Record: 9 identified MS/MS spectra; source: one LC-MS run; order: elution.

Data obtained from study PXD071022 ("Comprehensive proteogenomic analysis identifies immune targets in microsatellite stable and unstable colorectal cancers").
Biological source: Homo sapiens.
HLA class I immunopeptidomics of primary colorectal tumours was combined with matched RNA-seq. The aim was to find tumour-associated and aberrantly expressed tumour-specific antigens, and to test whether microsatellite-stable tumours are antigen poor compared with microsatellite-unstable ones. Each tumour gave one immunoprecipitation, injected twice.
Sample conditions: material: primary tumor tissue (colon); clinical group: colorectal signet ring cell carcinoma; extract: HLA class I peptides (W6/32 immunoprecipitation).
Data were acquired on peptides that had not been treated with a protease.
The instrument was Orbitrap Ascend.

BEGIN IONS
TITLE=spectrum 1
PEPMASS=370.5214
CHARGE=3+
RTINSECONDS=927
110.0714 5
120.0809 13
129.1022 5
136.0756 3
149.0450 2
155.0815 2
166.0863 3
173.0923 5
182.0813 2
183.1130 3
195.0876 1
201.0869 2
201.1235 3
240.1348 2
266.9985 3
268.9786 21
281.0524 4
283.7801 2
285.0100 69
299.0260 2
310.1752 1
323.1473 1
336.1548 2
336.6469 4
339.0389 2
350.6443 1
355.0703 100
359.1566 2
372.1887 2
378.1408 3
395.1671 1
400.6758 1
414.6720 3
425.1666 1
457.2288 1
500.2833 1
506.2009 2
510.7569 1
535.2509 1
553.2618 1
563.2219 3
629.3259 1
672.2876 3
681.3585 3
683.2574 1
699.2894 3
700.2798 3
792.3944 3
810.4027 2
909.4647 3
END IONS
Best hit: AEVEKQDKY [0.90]
Source protein: OTU domain-containing protein 1 (OTUD1, Q5VV17); Protein positions: 295-303; Protein's organism: Homo sapiens
Peaks accounted for: 173.0923: a2; 136.0756: Y immonium; 681.3585: y5; 909.4647: y7; 792.3944: y6-18; 182.0813: y1; 810.4027: y6; 201.0869: b2; 510.7569: y8-18^2+; 535.2509: y4-18; 310.1752: y2; 553.2618: y4

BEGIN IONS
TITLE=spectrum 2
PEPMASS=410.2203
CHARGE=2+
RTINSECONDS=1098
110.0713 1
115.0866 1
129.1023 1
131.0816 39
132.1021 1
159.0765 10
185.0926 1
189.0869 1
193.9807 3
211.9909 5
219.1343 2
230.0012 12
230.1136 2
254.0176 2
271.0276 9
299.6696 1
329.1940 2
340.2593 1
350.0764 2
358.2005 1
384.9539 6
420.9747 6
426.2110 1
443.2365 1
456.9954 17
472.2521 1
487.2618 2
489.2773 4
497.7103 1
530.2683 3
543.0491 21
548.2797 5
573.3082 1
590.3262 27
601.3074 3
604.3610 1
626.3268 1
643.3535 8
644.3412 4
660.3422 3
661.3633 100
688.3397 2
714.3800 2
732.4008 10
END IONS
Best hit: SAATRNSL [0.99]
Source protein: RNA-binding protein 4B (RBM4B, Q9BQ04); Protein positions: 332-339; Protein's organism: Homo sapiens
Peaks accounted for: 661.3633: y6; 131.0816: a2; 590.3262: y5; 732.4008: y7; 159.0765: b2; 643.3535: y6-18; 489.2773: y4; 644.3412: y6-17; 660.3422: a7; 601.3074: b6; 219.1343: y2; 688.3397: b7; 487.2618: b5; 329.1940: internal-ATR; 230.1136: b3; 132.1021: y1; 573.3082: a6; 443.2365: internal-ATRN; 472.2521: y4-17

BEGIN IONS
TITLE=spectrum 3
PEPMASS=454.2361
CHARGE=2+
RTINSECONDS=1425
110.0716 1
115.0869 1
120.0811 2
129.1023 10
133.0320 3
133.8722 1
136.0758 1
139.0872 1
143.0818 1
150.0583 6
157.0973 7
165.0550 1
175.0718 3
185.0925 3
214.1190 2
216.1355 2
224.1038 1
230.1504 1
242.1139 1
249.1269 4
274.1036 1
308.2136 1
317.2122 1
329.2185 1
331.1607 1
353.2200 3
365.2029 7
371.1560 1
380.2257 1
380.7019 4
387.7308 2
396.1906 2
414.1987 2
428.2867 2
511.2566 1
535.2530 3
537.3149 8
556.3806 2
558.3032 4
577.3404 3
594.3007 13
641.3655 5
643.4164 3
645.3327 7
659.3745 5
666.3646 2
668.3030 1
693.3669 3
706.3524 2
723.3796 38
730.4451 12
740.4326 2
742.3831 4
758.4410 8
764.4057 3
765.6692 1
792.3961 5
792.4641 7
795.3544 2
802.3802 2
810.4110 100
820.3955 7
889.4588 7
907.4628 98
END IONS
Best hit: PSGESRKF [0.99]
Peaks accounted for: 810.4110: y7; 907.4628: precursor; 723.3796: y6; 537.3149: y4; 157.0973: a2; 792.3961: y7-18; 742.3831: b7; 185.0925: b2; 214.1190: a3; 120.0811: F immonium; 666.3646: y5; 706.3524: y6-17; 224.1038: b3-18; 371.1560: b4; 274.1036: internal-SGE; 242.1139: b3
Probably co-isolated: DSKTKVVM [z=2] - 150.0583: y1; 249.1269: y2; 331.1607: b3; 577.3404: y5; 659.3745: b6; 758.4410: b7; 792.4641: y7

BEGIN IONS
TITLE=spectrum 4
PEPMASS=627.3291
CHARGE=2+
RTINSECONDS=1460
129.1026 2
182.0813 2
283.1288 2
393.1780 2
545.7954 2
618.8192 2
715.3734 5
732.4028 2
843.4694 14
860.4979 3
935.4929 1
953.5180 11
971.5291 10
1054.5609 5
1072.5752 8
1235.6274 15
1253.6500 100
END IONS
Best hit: REQTLSKQTY [0.90]
Source protein: IQ motif and SEC7 domain-containing protein 1 (IQSEC1, Q6DN90); Protein positions: 496-505; Protein's organism: Homo sapiens
Peaks accounted for: 1253.6500: precursor; 843.4694: b7; 953.5180: b8-18; 971.5291: b8; 1072.5752: b9; 715.3734: b6; 1054.5609: b9-18; 283.1288: y2; 393.1780: y3-18; 618.8192: precursor-17^2+; 182.0813: y1

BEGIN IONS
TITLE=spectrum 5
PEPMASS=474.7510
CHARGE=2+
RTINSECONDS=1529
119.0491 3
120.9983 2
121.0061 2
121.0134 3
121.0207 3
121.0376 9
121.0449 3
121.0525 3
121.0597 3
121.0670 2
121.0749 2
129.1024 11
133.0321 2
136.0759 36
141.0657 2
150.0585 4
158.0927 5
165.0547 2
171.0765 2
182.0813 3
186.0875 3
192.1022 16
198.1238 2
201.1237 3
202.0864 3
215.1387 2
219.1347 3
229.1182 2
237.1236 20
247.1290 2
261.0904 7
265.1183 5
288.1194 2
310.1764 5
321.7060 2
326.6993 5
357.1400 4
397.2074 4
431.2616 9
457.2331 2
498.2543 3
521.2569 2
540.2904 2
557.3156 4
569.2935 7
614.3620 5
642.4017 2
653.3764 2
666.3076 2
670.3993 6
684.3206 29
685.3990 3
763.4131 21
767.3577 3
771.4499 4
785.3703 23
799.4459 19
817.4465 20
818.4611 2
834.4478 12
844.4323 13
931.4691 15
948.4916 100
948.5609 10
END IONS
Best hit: NASRKLEM [0.99]
Source protein: Histone-lysine N-methyltransferase KMT5B (KMT5B, Q4FZB7); Protein positions: 465-472; Protein's organism: Homo sapiens
Peaks accounted for: 948.4916: precursor; 763.4131: y6; 799.4459: b7; 834.4478: y7; 261.0904: y2-18; 670.3993: b6; 326.6993: b6-18^2+; 158.0927: a2; 771.4499: a7; 150.0585: y1; 557.3156: b5; 186.0875: b2; 642.4017: a6; 540.2904: b5-17; 653.3764: b6-17
Probably co-isolated: YTDATSKY [z=2] - 182.0813: y1; 265.1183: b2; 310.1764: y2; 397.2074: y3; 498.2543: y4; 569.2935: y5; 684.3206: y6; 767.3577: b7; 785.3703: y7

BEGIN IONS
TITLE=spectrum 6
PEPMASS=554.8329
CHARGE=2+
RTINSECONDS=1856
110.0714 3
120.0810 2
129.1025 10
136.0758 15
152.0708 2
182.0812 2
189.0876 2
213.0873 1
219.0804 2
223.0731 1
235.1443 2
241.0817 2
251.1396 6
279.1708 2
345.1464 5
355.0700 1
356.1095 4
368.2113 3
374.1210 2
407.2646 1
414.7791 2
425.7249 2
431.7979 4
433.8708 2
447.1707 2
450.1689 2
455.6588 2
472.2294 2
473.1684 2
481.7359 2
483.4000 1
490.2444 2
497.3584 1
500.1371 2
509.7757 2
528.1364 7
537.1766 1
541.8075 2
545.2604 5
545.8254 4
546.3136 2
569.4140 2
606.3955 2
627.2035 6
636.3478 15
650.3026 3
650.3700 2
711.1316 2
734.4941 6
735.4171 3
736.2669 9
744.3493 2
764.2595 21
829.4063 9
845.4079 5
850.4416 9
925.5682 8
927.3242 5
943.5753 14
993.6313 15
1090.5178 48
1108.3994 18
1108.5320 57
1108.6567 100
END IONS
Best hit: DMKKKAKLF [0.90]
Source protein: Actin-binding LIM protein 1 (ABLIM1, O14639); Protein positions: 770-778; Protein's organism: Homo sapiens
Peaks accounted for: 1108.6567: precursor; 993.6313: y8; 943.5753: b8; 925.5682: b8-18; 734.4941: y6; 431.7979: y7^2+; 545.8254: precursor-18^2+; 546.3136: precursor-17^2+; 279.1708: y2; 606.3955: y5; 120.0810: F immonium; 219.0804: a2; 407.2646: y3
Probably co-isolated: EEDVGKREF [z=2] - 374.1210: b3; 636.3478: y5; 735.4171: y6; 850.4416: y7

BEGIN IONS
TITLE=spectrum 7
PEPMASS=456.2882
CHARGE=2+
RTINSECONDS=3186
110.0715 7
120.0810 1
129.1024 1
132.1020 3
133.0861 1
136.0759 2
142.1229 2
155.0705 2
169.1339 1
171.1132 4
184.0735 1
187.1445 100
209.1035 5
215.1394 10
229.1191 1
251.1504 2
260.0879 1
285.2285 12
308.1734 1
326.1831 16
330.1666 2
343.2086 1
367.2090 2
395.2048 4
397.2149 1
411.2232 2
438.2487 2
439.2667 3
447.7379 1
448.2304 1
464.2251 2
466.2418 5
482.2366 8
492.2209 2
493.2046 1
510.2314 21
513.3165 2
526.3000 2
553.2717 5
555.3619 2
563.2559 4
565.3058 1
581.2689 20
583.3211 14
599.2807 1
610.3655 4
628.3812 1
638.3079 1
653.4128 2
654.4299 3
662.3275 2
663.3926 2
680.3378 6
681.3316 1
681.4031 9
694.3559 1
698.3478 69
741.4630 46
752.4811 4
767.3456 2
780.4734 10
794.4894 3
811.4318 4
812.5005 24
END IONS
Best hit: VASVRPAVL [0.99]
Source protein: Aldo-keto reductase family 1 member A1 (AKR1A1, P14550); Protein positions: 175-183; Protein's organism: Homo sapiens
Peaks accounted for: 741.4630: y7; 812.5005: y8; 780.4734: b8; 681.4031: b7; 752.4811: a8; 610.3655: b6; 171.1132: b2; 794.4894: y8-18; 132.1020: y1; 654.4299: y6; 555.3619: y5; 653.4128: a7; 663.3926: b7-18; 513.3165: b5; 343.2086: internal-SVR
Probably co-isolated: TLDGSLHAV [z=2] - 215.1394: b2; 326.1831: y3; 330.1666: b3; 439.2667: y4; 526.3000: y5; 583.3211: y6; 698.3478: y7; 811.4318: y8

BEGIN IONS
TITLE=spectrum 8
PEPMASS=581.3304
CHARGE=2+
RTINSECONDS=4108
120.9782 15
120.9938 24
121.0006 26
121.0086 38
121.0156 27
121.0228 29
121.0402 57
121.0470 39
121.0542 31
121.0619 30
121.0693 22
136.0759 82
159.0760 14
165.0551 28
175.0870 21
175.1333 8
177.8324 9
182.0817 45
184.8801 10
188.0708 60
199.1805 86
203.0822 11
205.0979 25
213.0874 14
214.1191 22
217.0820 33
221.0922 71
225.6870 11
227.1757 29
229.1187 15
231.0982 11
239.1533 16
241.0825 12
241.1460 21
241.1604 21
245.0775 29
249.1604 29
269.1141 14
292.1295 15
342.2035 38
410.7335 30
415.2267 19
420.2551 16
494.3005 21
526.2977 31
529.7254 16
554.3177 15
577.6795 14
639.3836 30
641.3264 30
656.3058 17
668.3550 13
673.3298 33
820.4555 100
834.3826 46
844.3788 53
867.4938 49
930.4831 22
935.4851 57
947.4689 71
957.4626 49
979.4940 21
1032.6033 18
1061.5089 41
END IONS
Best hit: LLDPTQKALY [0.99]
Source protein: Zinc finger protein 75A (ZNF75A, Q96N20); Protein positions: 10-19; Protein's organism: Homo sapiens
Peaks accounted for: 820.4555: y7; 199.1805: a2; 136.0759: Y immonium; 935.4851: y8; 867.4938: b8; 182.0817: y1; 342.2035: b3; 526.2977: internal-PTQKA; 639.3836: internal-PTQKAL; 410.7335: y7^2+; 227.1757: b2; 494.3005: y4

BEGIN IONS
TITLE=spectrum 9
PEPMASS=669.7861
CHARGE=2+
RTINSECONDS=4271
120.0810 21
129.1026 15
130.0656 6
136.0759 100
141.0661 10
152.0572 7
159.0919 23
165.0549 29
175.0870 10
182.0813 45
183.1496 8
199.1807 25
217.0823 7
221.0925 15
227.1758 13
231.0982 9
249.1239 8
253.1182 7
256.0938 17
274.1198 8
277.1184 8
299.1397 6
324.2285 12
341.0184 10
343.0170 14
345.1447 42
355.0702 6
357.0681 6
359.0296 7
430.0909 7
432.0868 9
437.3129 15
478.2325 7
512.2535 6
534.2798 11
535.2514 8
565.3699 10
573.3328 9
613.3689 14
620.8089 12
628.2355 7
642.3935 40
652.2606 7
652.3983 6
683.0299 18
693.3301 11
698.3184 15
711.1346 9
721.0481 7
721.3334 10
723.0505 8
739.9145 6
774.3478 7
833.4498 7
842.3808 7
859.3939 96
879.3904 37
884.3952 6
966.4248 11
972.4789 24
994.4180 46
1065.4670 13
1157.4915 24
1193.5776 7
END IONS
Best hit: GTDWGEKGYYY [0.99]
Source protein: Cathepsin F (CTSF, Q9UBX1); Protein positions: 454-464; Protein's organism: Homo sapiens
Peaks accounted for: 136.0759: Y immonium; 994.4180: b9; 182.0813: y1; 345.1447: y2; 879.3904: y7; 1157.4915: b10; 159.0919: W immonium; 256.0938: b3-18; 1065.4670: y8; 693.3301: y5; 141.0661: b2-18; 478.2325: internal-EKGY; 774.3478: b7; 628.2355: b6-18; 512.2535: internal-KGYY